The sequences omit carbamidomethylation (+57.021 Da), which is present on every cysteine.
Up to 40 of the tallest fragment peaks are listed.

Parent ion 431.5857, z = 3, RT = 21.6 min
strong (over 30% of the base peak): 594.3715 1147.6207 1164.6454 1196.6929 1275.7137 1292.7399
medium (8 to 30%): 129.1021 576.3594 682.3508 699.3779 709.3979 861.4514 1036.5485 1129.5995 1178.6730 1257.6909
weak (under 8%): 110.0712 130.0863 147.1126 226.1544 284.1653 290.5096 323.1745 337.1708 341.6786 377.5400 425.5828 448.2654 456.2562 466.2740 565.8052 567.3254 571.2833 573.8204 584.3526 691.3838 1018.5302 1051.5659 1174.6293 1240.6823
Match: KLRADDYRKK
P(correct): 0.99
Elemental formula: C56H97N19O16; Error: -0.6 ppm; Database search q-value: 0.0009; Protein: Probable U3 small nucleolar RNA-associated protein 11 (UTP11, Q9Y3A2); Neutral mass: 1291.735 Da; Order not shown by the fragments: R3-D5, Y7-K9
Assigned peaks: 147.1126 [y1+], 594.3715 [y4+], 709.3979 [y5+], 1051.5659 [y8+], 1164.6454 [y9+], 584.3526 [b5+], 699.3779 [b6+], 573.8204 [b9++], 129.1021 [y1-H2O+], 130.0863 [y1-NH3+], 576.3594 [y4-H2O+], 691.3838 [y5-H2O+], 1147.6207 [y9-NH3+], 567.3254 [b5-NH3+], 284.1653 [b5-NH3++], 682.3508 [b6-NH3+], 341.6786 [b6-NH3++], 1129.5995 [b9-NH3+], 425.5828 [prec-H2O+++], 1292.7399 [prec+], 448.2654 [internal-YRK], 456.2562 [internal-LRAD]

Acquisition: Sample from Homo sapiens. Take into account that no protease digestion was applied to these peptides. Spectra from Orbitrap Fusion Lumos.